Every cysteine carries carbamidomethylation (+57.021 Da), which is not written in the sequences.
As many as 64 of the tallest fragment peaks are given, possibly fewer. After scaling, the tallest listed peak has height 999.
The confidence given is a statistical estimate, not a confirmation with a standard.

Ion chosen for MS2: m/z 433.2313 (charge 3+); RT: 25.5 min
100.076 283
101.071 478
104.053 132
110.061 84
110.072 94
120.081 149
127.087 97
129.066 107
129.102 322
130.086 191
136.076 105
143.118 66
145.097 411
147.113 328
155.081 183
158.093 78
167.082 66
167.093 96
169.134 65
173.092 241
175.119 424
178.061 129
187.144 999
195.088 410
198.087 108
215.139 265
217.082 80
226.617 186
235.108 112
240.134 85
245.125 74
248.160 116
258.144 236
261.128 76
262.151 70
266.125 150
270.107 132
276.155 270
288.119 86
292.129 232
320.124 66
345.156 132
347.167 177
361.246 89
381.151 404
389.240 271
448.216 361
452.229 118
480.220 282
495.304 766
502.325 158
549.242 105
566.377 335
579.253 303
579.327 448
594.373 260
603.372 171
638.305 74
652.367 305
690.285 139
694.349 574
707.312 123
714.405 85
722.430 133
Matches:
#1 GHADVSQTLLEK, 99%
PTMs: none
Theoretical neutral mass: 1296.6674 Da
Matched intensity: 30%
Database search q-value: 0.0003
Order taken from the database: G1-H2, S6-Q7
Peak assignments: 147.113 [y1], 276.155 [y2], 389.240 [y3], 502.325 [y4], 603.372 [y5], 195.088 [b2], 266.125 [b3], 381.151 [b4], 480.220 [b5], 129.102 [y1-H2O], 130.086 [y1-NH3], 258.144 [y2-H2O], 714.405 [y6-NH3], 549.242 [b6-H2O], 167.093 [a2], 452.229 [a5], 101.071 [immonium Q], 110.072 [immonium H]

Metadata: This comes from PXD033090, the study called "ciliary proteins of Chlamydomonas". This sample is of Chlamydomonas reinhardtii origin. Sample conditions: strain: 21gr (CC-1690, mt+); genotype: wild type; material: cilia. Cleavage enzyme: trypsin. Fragmentation: HCD; instrument: Q Exactive HF.